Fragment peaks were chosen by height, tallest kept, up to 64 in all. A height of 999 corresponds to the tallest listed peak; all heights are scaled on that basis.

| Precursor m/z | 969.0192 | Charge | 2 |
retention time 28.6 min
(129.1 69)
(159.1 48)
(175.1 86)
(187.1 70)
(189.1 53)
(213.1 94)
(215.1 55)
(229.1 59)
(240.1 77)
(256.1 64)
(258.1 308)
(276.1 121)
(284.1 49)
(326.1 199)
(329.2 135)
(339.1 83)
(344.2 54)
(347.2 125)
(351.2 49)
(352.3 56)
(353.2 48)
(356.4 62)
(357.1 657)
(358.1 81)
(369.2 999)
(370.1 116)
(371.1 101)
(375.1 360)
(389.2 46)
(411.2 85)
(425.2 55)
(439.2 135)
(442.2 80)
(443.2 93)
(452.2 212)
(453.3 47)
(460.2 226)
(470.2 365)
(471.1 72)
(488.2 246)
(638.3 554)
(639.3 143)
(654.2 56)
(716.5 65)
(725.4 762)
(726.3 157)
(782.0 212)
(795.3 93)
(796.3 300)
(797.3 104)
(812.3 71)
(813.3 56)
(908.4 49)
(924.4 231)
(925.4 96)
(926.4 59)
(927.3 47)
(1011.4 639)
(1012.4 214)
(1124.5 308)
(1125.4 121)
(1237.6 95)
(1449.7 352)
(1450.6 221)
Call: TSSVLPDLLSQASPATPPR (confidence 99%)
Mods: none
Monoisotopic mass: 1936.0266 Da
Matched intensity: 78%
Cleavages seen: 14 of 18
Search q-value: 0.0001
Measured neutral mass: 1936.024 Da
Marked peaks:
175.1 y1
189.1 b2
258.1 b3-18
276.1 b3
347.2 a4
351.2 y3-18
352.3 y3-17
357.1 b4-18
358.1 b4-18 isotope
369.2 y3
370.1 y3 isotope
375.1 b4
452.2 y4-18
460.2 a5
470.2 y4
488.2 b5
638.3 y6
639.3 y6 isotope
716.5 y14-18^2+
725.4 y7
726.3 y7 isotope
782.0 y15^2+
795.3 b8-18
796.3 y8
797.3 y8 isotope
908.4 b9-18
924.4 y9
925.4 y9 isotope
1011.4 y10
1012.4 y10 isotope
1124.5 y11
1125.4 y11 isotope
1237.6 y12
1449.7 y14

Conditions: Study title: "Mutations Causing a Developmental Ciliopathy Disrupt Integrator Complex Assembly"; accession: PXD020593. The study's record names Drosophila melanogaster and Homo sapiens. Recorded for this sample: strain: S2. The protease here was trypsin. For these measurements the instrument was Orbitrap Fusion. Expect fragment mass errors of up to 0.5 m/z.